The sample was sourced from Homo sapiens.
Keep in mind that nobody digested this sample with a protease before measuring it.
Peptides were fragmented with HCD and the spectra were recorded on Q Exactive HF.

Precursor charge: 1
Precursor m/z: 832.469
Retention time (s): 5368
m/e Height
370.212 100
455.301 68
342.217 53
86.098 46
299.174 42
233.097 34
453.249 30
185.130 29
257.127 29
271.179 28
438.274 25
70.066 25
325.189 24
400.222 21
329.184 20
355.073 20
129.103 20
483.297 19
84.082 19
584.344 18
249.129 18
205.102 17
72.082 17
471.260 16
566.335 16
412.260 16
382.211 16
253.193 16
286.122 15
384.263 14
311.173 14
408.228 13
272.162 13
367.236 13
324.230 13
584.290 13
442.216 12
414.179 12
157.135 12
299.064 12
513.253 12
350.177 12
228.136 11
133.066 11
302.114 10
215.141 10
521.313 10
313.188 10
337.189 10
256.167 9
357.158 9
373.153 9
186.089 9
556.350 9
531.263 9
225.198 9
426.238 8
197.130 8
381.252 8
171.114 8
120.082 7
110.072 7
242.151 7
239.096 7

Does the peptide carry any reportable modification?
No, nothing to report.

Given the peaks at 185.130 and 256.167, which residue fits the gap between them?
With a residue mass of 71.037, alanine (A) matches the gap of 71.037.

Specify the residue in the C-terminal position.
The residue is valine (V).

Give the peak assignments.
[(72.082, "immonium V"), (86.098, "immonium L/I"), (157.135, "a2"), (185.130, "b2"), (186.089, "int. AGG"), (228.136, "int. GGI"), (242.151, "int. LAG"), (249.129, "y2"), (256.167, "b3"), (272.162, "int. GIT"), (299.174, "int. LAGG"), (313.188, "b4"), (329.184, "int. GGIT"), (342.217, "a5"), (350.177, "y3"), (370.212, "b5"), (455.301, "a6"), (483.297, "b6"), (556.350, "a7"), (566.335, "b7-18"), (584.344, "b7")]

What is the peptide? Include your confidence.
* ALAGGITMV	0.95
* ANAILTVM	0.05
Another sequence also explains some of the peaks.

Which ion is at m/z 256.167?
m/z 256.167 is identified as b3, representing the first 3 residues (ALA), charge 1+.

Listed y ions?
y2 and y3.

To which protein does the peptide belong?
Multifunctional protein CAD (CAD, P27708), residues 1492 to 1500.